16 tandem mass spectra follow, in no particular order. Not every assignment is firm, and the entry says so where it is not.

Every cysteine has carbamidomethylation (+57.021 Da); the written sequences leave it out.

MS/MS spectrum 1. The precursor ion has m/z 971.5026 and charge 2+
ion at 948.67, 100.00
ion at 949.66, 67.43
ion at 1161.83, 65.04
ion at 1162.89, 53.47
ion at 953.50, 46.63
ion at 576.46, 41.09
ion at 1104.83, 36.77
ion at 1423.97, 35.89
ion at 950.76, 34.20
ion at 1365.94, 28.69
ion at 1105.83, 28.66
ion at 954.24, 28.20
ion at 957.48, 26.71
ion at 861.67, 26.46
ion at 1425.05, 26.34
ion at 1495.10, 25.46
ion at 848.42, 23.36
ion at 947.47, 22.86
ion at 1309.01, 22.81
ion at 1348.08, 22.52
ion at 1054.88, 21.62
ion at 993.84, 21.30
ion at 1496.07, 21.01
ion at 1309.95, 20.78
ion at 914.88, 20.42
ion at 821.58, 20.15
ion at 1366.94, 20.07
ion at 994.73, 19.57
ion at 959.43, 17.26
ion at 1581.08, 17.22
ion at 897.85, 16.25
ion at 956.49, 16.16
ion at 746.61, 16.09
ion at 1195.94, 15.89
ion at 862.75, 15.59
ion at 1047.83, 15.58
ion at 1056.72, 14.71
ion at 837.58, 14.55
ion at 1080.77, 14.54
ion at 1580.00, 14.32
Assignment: VFSIADFGGVSDGITLNTK via the M+1 peak
Reliability: 99%
Measured neutral mass: 1940.991 Da (M+1 peak)
Peak identities:
576.46 → y5
746.61 → y7
861.67 → y8
948.67 → y9
1047.83 → y10
1104.83 → y11
1161.83 → y12
1309.01 → y13
1423.97 → y14
1495.10 → y15
848.42 → y17++
837.58 → b8
993.84 → b10
1080.77 → b11
1195.94 → b12
1365.94 → b14
1580.00 → b16
862.75 → y8 13C
949.66 → y9 13C
1105.83 → y11 13C
1162.89 → y12 13C
1309.95 → y13 13C
1366.94 → b14 13C
1425.05 → y14 13C
1496.07 → y15 13C
1581.08 → b16 13C

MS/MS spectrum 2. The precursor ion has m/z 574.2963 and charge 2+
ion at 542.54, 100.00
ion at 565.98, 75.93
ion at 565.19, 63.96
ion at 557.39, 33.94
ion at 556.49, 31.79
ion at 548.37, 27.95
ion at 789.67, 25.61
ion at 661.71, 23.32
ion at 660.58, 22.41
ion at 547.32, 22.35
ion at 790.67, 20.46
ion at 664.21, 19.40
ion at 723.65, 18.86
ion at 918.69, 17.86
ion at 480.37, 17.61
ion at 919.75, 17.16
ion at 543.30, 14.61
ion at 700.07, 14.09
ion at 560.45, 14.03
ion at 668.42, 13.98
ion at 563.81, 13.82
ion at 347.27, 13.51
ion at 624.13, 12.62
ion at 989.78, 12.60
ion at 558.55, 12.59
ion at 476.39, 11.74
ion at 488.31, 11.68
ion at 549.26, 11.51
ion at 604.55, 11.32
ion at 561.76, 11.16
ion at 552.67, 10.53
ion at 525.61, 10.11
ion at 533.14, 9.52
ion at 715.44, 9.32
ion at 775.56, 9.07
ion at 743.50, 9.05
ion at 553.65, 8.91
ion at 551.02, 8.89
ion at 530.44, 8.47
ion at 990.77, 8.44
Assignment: TGAEELAESLK
Reliability: 99%
Precursor mass error: +1.1 ppm
Measured neutral mass: 1146.578 Da
Peptide ends: one end was not made by the enzyme
Peak identities:
347.27 → y3
476.39 → y4
547.32 → y5
660.58 → y6
789.67 → y7
918.69 → y8
989.78 → y9
488.31 → b5
530.44 → y5-NH3
565.19 → precursor-H2O++
990.77 → y9 13C

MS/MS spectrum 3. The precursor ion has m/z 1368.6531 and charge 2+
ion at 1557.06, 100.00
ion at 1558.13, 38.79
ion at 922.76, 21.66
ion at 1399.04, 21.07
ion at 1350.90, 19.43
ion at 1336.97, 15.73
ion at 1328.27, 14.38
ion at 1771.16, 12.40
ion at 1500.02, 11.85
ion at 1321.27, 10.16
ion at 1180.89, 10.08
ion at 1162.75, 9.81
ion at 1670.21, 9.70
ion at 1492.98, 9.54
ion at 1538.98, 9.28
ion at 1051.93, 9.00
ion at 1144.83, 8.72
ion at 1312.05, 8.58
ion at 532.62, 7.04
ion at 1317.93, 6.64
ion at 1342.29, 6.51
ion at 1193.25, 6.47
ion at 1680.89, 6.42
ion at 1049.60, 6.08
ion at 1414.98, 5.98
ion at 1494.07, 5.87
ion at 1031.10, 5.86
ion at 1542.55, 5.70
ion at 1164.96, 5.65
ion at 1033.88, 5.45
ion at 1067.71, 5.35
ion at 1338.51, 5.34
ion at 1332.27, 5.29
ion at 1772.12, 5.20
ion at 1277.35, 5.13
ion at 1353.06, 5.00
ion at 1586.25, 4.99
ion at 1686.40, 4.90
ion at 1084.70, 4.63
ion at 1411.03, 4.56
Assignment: LTSLDESSMTIGTSM[Oxidation]IEGGYLGSQLK via the M+2 peak
Reliability: 90%
Organism: Selaginella moellendorffii
Measured neutral mass: 2735.292 Da (M+2 peak)
Peak identities:
532.62 → y5
922.76 → y9
1051.93 → y10
1164.96 → y11
1312.05 → y12
1399.04 → y13
1500.02 → y14
1557.06 → y15
1670.21 → y16
1771.16 → y17
1336.97 → b13
1033.88 → y10-H2O
1538.98 → y15-H2O
1558.13 → y15 13C
1772.12 → y17 13C

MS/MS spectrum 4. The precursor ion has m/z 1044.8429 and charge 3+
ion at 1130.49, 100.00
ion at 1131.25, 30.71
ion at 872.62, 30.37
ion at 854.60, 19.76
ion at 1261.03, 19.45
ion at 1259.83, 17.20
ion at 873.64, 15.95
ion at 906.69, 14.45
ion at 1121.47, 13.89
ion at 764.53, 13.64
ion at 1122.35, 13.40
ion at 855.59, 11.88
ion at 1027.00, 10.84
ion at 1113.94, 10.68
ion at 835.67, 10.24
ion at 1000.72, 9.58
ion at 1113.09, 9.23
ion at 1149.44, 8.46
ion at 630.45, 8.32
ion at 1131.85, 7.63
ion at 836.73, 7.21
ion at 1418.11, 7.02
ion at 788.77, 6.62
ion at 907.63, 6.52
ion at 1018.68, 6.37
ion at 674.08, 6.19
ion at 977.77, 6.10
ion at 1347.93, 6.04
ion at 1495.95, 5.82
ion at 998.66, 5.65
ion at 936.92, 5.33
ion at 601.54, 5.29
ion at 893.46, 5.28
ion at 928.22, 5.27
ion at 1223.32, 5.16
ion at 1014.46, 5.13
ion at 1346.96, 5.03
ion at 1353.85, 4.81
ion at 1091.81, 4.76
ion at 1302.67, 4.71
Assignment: VVVTETGWPSGPESETGASPANAAAYNGGVVR via the M+2 peak
Reliability: 90%
Measured neutral mass: 3131.507 Da (M+2 peak)
Peak identities:
601.54 → y6
764.53 → y7
835.67 → y8
906.69 → y9
977.77 → y10
1091.81 → y11
1259.83 → y13
630.45 → y13++
1346.96 → y14
674.08 → y14++
788.77 → y17++
1130.49 → y24++
1223.32 → y25++
872.62 → b8
1113.09 → b23++
1000.72 → y21-H2O++
854.60 → b8-H2O
855.59 → b8-H2O 13C
873.64 → b8 13C
907.63 → y9 13C

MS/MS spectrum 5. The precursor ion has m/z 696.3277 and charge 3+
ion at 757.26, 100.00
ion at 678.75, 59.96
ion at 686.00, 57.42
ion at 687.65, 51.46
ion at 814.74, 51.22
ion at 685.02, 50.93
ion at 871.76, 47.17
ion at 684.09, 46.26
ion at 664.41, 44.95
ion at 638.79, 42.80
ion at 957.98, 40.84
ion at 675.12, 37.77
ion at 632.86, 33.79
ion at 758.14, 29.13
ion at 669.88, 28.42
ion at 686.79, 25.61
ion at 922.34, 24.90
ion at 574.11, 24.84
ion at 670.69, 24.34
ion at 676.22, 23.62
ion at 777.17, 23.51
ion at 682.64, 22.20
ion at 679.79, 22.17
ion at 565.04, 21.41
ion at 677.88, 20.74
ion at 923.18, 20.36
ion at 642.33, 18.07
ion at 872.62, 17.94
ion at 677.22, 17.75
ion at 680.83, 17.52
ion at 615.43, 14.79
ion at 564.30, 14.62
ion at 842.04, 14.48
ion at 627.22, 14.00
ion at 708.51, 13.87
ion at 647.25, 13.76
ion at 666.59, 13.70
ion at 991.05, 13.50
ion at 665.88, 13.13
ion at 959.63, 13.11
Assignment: ATATNDPCKPQN[Deamidated]GNVLDDR
Reliability: 25%
Close rivals: ATATNDPCKPQNGNVLDDR via the M+1 peak (5%); another sequence or form (70%)
The 1 Da shift has two readings: isotope or deamidation.
Measured neutral mass: 2085.961 Da
Peak identities (top candidate):
565.04 → y10++
757.26 → y13++
814.74 → y14++
871.76 → y15++
922.34 → y16++
957.98 → y17++
574.11 → b6
678.75 → b13++
842.04 → b16++

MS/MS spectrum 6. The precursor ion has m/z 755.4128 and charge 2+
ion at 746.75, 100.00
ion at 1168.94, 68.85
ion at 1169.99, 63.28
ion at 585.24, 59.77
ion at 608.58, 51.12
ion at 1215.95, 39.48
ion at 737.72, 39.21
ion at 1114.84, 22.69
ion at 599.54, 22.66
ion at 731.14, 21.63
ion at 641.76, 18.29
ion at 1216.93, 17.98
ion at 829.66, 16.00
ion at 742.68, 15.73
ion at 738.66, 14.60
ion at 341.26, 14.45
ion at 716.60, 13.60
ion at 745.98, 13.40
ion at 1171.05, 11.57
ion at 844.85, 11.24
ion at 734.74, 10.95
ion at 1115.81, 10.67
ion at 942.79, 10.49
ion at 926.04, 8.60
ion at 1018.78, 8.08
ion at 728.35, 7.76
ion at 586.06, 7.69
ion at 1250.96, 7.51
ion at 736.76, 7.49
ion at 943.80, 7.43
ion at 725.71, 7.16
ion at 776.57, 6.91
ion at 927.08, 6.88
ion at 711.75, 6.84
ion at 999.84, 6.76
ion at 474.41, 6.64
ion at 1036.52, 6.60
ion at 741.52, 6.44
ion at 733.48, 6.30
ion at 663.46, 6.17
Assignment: FFTN[Deamidated]GLIEIVDLK
Reliability: 98%
Precursor mass error: -1.1 ppm
Measured neutral mass: 1508.811 Da
Peak identities:
474.41 → y4
716.60 → y6
829.66 → y7
942.79 → y8
999.84 → y9
1114.84 → y10
1215.95 → y11
608.58 → y11++
1250.96 → b11
599.54 → y11-H2O++
663.46 → b6-H2O
776.57 → b7-H2O
1018.78 → b9-H2O
746.75 → precursor-H2O++
943.80 → y8 13C
1115.81 → y10 13C
1216.93 → y11 13C

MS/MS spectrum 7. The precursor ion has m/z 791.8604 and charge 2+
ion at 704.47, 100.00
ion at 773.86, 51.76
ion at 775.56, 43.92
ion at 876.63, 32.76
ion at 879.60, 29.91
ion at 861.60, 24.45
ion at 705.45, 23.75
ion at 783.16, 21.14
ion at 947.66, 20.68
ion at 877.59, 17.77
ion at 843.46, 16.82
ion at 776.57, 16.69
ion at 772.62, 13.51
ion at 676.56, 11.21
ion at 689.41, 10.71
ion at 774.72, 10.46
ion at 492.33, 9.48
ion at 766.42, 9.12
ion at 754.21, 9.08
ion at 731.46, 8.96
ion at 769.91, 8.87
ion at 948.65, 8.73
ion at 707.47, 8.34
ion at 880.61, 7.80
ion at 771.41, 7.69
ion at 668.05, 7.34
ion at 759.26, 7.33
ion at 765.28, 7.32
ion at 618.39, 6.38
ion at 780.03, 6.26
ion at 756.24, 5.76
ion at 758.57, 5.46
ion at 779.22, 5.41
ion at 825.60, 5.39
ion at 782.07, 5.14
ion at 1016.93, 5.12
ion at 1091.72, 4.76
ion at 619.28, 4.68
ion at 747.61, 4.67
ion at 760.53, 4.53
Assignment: ETTGGW[Trp->Kynurenin]ATAPDGPYR
Reliability: 35%
Close rivals: another sequence or form (65%)
Measured neutral mass: 1581.706 Da
Peak identities:
492.33 → y4
704.47 → y6
775.56 → y7
876.63 → y8
947.66 → y9
707.47 → b7
879.60 → b9
1091.72 → b11
758.57 → y7-NH3
668.05 → y13-H2O++
618.39 → b6-H2O
689.41 → b7-H2O
861.60 → b9-H2O
783.16 → precursor-H2O++
705.45 → y6 13C
776.57 → y7 13C
877.59 → y8 13C
880.61 → b9 13C
948.65 → y9 13C

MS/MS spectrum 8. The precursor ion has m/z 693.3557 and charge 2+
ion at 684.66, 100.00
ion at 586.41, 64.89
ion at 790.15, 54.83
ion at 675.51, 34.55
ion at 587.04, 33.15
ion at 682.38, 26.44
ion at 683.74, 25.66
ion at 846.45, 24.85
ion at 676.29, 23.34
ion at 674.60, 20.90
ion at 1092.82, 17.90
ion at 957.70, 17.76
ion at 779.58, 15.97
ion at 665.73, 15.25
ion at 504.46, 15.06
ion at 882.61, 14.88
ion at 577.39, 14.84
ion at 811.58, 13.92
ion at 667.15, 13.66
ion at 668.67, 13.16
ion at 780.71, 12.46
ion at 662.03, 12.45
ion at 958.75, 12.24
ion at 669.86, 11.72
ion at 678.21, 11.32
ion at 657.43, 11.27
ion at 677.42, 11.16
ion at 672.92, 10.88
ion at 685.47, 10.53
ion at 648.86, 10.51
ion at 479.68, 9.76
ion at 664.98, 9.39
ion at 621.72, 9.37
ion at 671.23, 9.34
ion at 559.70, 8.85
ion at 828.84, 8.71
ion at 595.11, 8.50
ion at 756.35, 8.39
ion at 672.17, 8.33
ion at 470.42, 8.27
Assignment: VDVN[Deamidated]GSHTAPLFK
Reliability: 80%
Close rivals: another sequence or form (20%)
Measured neutral mass: 1384.697 Da
Peak identities:
504.46 → y4
957.70 → y9
479.68 → y9++
586.41 → y11++
811.58 → b8
882.61 → b9
1092.82 → b11
684.66 → precursor-H2O++
958.75 → y9 13C

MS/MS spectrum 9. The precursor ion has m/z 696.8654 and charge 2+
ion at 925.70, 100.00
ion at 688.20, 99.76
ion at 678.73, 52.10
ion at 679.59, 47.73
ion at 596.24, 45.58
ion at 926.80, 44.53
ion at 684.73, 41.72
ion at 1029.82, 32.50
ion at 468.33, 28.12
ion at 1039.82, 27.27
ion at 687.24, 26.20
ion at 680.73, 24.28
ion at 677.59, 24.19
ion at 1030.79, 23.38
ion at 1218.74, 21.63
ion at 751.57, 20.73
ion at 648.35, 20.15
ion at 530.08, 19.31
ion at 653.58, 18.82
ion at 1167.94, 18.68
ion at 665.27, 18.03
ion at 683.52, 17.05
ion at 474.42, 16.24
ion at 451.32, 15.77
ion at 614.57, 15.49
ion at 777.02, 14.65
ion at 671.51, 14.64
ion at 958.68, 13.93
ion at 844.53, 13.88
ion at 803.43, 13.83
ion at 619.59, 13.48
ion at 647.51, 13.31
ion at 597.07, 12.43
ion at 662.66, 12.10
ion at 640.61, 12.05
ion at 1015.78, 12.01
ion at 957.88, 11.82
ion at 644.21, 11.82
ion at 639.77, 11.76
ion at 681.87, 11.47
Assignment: PQGANPGPTVALDR
Reliability: 80%
Close rivals: another sequence or form (20%)
Measured neutral mass: 1391.716 Da
Peak identities:
474.42 → y4
925.70 → y9
1039.82 → y10
468.33 → b5
1218.74 → b13
451.32 → b5-NH3
803.43 → b9-NH3
688.20 → precursor-H2O++
926.80 → y9 13C

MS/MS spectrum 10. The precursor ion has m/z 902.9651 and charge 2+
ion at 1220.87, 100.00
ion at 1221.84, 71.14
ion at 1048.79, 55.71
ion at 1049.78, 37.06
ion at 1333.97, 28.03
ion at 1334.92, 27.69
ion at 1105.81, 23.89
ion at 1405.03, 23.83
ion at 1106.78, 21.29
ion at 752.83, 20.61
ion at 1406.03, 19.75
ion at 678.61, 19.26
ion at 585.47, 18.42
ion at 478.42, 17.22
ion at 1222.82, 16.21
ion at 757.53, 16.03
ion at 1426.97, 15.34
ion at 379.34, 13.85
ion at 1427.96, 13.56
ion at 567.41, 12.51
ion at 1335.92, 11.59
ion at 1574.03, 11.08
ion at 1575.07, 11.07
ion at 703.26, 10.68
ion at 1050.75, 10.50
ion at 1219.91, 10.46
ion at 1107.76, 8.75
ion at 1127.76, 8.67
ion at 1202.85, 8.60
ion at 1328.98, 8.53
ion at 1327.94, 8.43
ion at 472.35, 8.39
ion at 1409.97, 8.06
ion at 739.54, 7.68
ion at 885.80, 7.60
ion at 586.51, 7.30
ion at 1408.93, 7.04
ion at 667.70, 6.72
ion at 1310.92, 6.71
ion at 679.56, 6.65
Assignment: DSVVALN[Deamidated]GPSWTVVFGR
Reliability: 95%
Precursor mass error: +0.1 ppm
Measured neutral mass: 1803.916 Da
Peak identities:
379.34 → y3
478.42 → y4
678.61 → y6
1048.79 → y9
1105.81 → y10
1220.87 → y11
1333.97 → y12
667.70 → y12++
1405.03 → y13
703.26 → y13++
752.83 → y14++
472.35 → b5
585.47 → b6
757.53 → b8
1127.76 → b11
1327.94 → b13
1426.97 → b14
1574.03 → b15
1202.85 → y11-H2O
567.41 → b6-H2O
739.54 → b8-H2O
1310.92 → b13-NH3
1408.93 → b14-H2O
1409.97 → b14-NH3
586.51 → b6 13C
679.56 → y6 13C
1049.78 → y9 13C
1221.84 → y11 13C
1328.98 → b13 13C
1334.92 → y12 13C
1406.03 → y13 13C
1427.96 → b14 13C
1575.07 → b15 13C

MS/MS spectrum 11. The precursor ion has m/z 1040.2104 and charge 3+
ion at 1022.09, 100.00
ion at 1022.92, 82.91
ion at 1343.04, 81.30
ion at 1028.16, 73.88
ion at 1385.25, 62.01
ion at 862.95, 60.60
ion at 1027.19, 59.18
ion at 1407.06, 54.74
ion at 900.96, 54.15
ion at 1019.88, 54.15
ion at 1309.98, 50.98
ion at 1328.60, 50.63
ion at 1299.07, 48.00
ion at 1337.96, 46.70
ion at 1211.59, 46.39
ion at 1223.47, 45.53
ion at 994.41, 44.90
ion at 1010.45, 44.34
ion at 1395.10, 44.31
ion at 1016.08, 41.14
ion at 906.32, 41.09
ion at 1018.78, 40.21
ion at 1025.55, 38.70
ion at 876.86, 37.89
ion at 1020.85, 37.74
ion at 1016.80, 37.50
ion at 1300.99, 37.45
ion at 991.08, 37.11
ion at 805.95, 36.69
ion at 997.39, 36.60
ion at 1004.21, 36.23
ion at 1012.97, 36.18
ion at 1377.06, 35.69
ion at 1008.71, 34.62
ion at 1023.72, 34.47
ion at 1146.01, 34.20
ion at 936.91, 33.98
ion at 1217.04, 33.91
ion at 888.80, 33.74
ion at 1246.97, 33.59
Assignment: none found
Measured neutral mass: 3117.609 Da

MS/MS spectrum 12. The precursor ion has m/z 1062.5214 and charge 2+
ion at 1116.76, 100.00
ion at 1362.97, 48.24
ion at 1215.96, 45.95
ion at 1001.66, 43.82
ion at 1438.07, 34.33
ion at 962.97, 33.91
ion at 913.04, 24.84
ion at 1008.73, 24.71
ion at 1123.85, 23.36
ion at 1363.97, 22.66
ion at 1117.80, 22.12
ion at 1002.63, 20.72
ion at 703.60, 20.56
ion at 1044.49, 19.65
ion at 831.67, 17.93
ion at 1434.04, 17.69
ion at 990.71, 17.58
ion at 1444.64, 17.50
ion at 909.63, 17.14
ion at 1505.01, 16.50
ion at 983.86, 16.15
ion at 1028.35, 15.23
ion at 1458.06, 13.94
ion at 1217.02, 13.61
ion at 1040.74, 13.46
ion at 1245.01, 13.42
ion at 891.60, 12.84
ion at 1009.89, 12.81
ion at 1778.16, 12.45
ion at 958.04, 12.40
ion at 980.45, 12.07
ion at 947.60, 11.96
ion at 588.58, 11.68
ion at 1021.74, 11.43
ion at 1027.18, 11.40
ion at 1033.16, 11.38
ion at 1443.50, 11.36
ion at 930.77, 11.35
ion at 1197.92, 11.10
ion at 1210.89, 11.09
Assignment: ASAATW[Dioxidation]AAFVDGLQDGALATR
Reliability: 85%
Close rivals: another sequence or form (15%)
Precursor mass error: -0.0 ppm
Measured neutral mass: 2123.028 Da
Peak identities:
588.58 → y6
703.60 → y7
831.67 → y8
1001.66 → y10
1116.76 → y11
1215.96 → y12
1362.97 → y13
1434.04 → y14
1505.01 → y15
983.86 → y19++
1027.18 → y20++
909.63 → b9
1008.73 → b10
1123.85 → b11
1778.16 → b18
1197.92 → y12-H2O
891.60 → b9-H2O
990.71 → b10-H2O
1002.63 → y10 13C
1009.89 → b10 13C
1117.80 → y11 13C
1217.02 → y12 13C
1363.97 → y13 13C

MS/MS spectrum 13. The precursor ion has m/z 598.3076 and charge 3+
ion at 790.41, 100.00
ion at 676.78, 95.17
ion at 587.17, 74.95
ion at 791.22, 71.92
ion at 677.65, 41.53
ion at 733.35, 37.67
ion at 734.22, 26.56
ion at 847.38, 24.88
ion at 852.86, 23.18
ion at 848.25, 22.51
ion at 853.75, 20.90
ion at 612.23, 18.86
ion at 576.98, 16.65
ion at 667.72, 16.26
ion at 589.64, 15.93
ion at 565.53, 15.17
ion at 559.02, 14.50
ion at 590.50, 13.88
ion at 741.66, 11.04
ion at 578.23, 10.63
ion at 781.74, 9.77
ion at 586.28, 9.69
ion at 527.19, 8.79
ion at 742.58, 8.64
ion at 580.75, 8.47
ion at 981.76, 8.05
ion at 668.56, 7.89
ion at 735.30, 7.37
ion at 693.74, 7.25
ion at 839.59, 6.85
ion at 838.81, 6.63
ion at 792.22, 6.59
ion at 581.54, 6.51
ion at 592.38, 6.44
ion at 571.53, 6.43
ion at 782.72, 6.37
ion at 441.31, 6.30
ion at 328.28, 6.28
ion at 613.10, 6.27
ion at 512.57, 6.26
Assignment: not identified
Measured neutral mass: 1791.901 Da

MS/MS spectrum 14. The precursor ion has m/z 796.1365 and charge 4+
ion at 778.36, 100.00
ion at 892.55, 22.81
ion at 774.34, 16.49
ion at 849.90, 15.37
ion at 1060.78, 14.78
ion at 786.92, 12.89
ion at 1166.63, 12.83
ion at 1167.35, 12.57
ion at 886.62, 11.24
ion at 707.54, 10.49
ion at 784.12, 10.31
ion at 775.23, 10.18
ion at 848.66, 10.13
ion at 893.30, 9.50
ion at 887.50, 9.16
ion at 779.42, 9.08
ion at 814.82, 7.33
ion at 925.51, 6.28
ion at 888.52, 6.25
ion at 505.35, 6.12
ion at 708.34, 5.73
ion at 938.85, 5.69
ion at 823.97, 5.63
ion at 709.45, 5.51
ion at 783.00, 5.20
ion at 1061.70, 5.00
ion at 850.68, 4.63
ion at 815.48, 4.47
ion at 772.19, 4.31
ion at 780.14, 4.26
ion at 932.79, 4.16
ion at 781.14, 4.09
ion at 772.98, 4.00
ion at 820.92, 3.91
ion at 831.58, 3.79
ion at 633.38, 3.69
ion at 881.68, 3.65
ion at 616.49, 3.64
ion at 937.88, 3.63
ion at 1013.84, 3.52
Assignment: GYNAVQSQPDPFTQVEVSDGSEHAIHLPR via the M+3 peak
Reliability: 85%
Close rivals: another sequence or form (15%)
Organism: Selaginella moellendorffii
Measured neutral mass: 3180.517 Da (M+3 peak)
Peak identities:
774.34 → y14++
849.90 → y23+++
892.55 → y24+++
505.35 → b5
633.38 → b6
848.66 → b8
881.68 → b16++
831.58 → b8-NH3

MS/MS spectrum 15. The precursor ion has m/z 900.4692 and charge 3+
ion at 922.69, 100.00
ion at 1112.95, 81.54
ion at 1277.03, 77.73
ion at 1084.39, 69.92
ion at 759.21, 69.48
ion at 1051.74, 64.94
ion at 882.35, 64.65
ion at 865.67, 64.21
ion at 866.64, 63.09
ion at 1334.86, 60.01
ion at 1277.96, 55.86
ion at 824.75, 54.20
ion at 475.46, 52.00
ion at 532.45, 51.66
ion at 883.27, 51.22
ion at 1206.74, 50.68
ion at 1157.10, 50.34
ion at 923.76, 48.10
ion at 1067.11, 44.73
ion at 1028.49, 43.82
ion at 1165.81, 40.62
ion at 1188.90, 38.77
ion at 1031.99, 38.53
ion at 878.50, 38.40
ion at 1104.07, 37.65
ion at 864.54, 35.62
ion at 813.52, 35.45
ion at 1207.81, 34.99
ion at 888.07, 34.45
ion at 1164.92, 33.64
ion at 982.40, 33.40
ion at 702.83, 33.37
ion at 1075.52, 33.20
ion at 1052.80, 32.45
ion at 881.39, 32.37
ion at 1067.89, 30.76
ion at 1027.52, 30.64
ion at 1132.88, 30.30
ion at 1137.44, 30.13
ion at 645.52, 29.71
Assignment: VTILDESSM[Oxidation]TIGASLIEGGYLGSQLK via the M+1 peak
Reliability: 90%
Measured neutral mass: 2698.386 Da (M+1 peak)
Peak identities:
475.46 → y4
532.45 → y5
645.52 → y6
865.67 → y8
922.69 → y9
1051.74 → y10
1164.92 → y11
1206.74 → b11
1334.86 → b13
824.75 → b16++
1084.39 → b21++
1112.95 → b22++
1277.03 → b25++
759.21 → b15-H2O++
923.76 → y9 13C
1052.80 → y10 13C
1207.81 → b11 13C

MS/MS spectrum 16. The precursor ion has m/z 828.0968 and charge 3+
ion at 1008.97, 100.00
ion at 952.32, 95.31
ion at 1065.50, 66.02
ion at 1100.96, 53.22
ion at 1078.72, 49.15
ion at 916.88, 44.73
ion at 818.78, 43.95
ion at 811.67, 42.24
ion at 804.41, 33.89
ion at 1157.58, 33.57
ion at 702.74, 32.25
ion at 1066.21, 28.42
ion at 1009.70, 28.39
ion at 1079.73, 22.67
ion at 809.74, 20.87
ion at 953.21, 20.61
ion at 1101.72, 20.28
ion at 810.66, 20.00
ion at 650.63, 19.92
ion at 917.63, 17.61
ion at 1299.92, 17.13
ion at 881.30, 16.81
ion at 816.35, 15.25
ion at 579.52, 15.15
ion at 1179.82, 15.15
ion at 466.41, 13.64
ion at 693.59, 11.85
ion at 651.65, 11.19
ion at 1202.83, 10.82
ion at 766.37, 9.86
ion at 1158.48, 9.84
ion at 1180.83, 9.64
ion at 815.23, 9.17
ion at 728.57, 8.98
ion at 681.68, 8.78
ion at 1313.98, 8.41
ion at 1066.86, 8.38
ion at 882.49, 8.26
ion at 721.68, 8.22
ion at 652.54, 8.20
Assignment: APLAILAAETDHVTPVDMVNEFK via the M+1 peak
Reliability: 90%
Close rivals: APLAILAAETDHVTPVDMVN[Deamidated]EFK (5%)
The 1 Da shift has two readings: isotope or deamidation.
Measured neutral mass: 2481.269 Da (M+1 peak)
Peak identities (top candidate):
1078.72 → y9
1179.82 → y10
881.30 → y15++
916.88 → y16++
952.32 → y17++
1008.97 → y18++
1065.50 → y19++
1100.96 → y20++
1157.58 → y21++
804.41 → y22+++
466.41 → b5
579.52 → b6
650.63 → b7
721.68 → b8
1066.86 → b11
702.74 → b14++
693.59 → a8 or b14-H2O++
651.65 → b7 13C
1079.73 → y9 13C
1180.83 → y10 13C

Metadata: Sample from Selaginella moellendorffii. Digestion enzyme: trypsin. Instrument: Orbitrap Fusion Lumos. Fragment m/z values are accurate only to about 0.5.